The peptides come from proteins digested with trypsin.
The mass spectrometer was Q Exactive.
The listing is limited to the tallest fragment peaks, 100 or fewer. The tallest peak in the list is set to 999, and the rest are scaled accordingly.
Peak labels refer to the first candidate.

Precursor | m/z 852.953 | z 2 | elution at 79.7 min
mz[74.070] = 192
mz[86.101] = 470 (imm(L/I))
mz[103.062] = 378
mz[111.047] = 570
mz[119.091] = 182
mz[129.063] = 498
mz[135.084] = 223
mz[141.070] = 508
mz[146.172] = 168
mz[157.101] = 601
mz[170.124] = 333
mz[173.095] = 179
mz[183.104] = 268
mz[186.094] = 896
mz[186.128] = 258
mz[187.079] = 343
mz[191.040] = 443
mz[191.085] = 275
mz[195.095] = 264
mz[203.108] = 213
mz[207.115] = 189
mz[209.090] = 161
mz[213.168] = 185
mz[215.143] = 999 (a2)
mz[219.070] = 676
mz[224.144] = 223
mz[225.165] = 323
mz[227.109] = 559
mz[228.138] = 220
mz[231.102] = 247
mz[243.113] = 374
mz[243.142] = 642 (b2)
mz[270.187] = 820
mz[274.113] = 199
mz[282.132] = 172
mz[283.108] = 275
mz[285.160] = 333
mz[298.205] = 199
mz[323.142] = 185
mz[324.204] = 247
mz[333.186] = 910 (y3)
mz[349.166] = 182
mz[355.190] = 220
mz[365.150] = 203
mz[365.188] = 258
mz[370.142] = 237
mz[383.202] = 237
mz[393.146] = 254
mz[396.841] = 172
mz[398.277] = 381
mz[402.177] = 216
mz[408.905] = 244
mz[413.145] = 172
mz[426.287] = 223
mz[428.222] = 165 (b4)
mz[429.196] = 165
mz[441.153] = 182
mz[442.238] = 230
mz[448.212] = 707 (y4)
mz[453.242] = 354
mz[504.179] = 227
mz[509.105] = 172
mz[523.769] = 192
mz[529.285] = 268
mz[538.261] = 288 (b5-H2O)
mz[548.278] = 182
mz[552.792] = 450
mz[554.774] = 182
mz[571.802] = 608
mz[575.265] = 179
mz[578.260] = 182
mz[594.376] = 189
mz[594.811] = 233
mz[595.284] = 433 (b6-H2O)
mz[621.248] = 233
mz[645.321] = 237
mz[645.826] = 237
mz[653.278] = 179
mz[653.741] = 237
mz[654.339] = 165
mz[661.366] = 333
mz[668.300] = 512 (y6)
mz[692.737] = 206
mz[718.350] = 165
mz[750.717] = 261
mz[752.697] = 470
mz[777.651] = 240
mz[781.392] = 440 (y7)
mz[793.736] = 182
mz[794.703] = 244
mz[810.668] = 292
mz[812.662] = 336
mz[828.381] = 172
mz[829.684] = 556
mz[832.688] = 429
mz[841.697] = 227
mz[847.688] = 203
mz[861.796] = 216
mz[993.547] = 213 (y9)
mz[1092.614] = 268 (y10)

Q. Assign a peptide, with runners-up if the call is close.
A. EIANQGVLVLGYDGEK (confidence 99%)

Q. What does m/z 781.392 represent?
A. It is y7 at m/z 781.392: the last 7 residues (LGYDGEK), charge 1+.

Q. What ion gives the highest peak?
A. The m/z 215.143 peak is a2, meaning the first 2 residues (EI), charge 1+, minus CO.

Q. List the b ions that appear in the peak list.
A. b2 and b4.

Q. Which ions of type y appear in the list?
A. y3, y4, y6, y7, y9 and y10.